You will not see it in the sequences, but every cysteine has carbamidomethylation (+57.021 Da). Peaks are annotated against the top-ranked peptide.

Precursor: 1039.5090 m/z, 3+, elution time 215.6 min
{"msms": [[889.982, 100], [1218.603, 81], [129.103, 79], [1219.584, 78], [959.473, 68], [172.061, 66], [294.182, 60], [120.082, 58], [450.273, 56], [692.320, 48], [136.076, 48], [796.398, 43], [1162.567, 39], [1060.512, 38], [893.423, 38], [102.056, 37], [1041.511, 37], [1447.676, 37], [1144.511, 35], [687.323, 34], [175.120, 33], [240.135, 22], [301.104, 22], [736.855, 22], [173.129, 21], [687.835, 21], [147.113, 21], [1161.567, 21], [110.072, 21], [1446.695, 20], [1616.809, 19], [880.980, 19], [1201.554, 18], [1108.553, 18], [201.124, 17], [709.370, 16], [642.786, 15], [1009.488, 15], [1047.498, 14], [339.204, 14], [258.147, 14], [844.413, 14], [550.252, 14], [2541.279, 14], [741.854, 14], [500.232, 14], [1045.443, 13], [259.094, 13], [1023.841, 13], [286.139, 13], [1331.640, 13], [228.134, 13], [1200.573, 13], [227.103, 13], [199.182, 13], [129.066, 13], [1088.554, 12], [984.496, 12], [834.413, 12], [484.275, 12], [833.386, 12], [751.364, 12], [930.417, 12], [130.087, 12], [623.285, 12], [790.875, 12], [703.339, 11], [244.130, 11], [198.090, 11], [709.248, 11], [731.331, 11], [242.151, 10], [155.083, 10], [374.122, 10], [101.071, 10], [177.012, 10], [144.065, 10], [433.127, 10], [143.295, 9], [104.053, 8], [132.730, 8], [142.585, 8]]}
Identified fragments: y1 = 147.113, y2 = 294.182, y4 = 450.273, y6 = 709.370, y7 = 796.398, y8 = 959.473, y9 = 1060.512, y10 = 1161.567, y11 = 1218.603, y12 = 1331.640, y13 = 1446.695, y15 = 1616.809, b1 = 172.061, b2 = 301.104, b7 = 930.417, b8 = 1045.443, b9 = 1144.511, b16++ = 893.423, y1-H2O = 129.103, y1-NH3 = 130.087, y11-H2O = 1200.573, y11-NH3 = 1201.554, b11-H2O++ = 642.786, b12-H2O++ = 692.320, b13-H2O++ = 741.854, a1 = 144.065, int. TV-CO = 173.129, int. TV = 201.124, int. KE-H2O = 240.135, int. DK = 244.130, int. KE = 258.147, int. EE = 259.094, int. GID = 286.139, int. EED = 374.122, imm. E = 102.056, imm. F = 120.082, imm. Y = 136.076
Peptide: (ac)-EEEDKKEDVGTVVGIDLGTTYSCVGVFK
Probability correct: 0.99
Alternatives: none in contention
Modified residues: acetylation on the N-terminus | Molecular formula: C135H214N32O50S | Precursor mass error: +4.6 ppm | Share of listed intensity explained: 57% | Protein: Endoplasmic reticulum chaperone BiP (HSPA5, P11021) | Residues: 19-46

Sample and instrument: Species: Homo sapiens. Recorded for this sample: material: cell line; strain: OVCA433. Method used for fragmentation: HCD.